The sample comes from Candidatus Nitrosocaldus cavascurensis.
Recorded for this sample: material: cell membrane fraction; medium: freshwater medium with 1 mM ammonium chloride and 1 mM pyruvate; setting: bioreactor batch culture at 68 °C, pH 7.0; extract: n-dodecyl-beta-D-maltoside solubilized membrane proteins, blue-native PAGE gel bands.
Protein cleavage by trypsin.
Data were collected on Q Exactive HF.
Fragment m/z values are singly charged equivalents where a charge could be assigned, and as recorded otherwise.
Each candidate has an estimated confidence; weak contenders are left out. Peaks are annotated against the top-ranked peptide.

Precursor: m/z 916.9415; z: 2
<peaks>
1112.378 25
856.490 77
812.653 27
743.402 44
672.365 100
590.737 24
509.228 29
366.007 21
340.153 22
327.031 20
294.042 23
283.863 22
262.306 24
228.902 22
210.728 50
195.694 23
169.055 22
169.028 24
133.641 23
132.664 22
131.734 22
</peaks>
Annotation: y_6 at 672.37, y_7 +A at 743.40, y_8 +L at 856.49
Sequence: GQYDNDGNILAPADTIR, weak